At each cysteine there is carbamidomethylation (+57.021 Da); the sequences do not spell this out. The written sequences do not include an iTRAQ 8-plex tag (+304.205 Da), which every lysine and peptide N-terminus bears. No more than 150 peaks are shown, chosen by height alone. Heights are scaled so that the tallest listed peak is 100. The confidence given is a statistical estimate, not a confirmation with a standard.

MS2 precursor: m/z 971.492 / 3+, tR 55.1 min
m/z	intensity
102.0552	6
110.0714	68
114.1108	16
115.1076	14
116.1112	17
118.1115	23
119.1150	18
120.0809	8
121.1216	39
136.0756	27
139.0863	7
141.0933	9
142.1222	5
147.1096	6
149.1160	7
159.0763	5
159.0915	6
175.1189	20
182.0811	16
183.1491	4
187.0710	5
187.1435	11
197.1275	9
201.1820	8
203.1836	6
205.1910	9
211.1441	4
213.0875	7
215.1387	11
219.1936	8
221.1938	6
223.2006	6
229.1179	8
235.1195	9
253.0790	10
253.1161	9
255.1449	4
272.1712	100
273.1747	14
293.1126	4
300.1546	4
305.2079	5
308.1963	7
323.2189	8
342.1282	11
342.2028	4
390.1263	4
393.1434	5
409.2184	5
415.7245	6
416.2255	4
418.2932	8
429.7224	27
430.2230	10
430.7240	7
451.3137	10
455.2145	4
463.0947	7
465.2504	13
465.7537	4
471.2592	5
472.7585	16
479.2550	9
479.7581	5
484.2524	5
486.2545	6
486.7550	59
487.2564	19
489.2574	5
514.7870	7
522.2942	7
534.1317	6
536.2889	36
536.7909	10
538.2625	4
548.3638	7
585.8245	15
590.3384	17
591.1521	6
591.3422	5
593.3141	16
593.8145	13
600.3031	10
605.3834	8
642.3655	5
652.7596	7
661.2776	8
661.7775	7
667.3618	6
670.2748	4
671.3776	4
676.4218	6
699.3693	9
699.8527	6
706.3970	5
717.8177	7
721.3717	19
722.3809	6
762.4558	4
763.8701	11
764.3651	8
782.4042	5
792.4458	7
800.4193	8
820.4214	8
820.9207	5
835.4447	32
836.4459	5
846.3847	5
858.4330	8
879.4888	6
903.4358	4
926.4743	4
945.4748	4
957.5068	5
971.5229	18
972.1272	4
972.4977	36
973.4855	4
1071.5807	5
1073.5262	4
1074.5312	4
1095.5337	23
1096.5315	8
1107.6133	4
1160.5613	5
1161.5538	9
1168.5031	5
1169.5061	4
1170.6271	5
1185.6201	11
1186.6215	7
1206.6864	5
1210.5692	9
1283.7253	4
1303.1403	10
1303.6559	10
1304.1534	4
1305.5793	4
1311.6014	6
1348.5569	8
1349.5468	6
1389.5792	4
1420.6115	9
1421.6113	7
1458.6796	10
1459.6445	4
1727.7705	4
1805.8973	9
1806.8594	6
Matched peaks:
y1	175.12
y2	272.17
y4	484.25
y8	926.47
y9	1073.53
y10	1160.56
b3	590.34
b4	721.37
b5	858.43
b5++	429.72
b6	957.51
b6++	479.26
b8	1185.62
b8++	593.31
b10++	699.37
b11++	763.87
b12++	820.42
y2-NH3	255.14
y8-NH3++	455.21
y21-H2O++	1210.57
internal PDE	342.13
immonium E	102.06
immonium H	110.07
intact tag	305.21
reporter	114.11
reporter	115.11
reporter	116.11
reporter	118.11
reporter	119.12
reporter	121.12
y2 13C	273.17
b5++ 13C	430.22
b5++ 13C2	430.72
b6++ 13C	479.76
b3 13C	591.34
b8++ 13C	593.81
b4 13C	722.38
b11++ 13C	764.37
b12++ 13C	820.92
y9 13C	1074.53
b8 13C	1186.62
Best hit: GLDMHVLDPDELLSFTQNVPDPR, probability 0.98
Mods: only the fixed ones
Molecular formula: C121[13C]7H202N33[15N]O41S
Intensity explained: 39%
Backbone bonds with an ion: 14 of 22
Neutral mass: 2911.454 Da
Order not shown by the fragments: G1-D3, L7-D8, P9-D10, T16-V19, P20-D21

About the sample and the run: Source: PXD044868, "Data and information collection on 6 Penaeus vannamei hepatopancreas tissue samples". Derived from Penaeus vannamei. The sample: material: hepatopancreas; treatment: white spot syndrome virus infection; time: 12 h post infection. Digestion protease: trypsin. MS instrument: Q Exactive HF.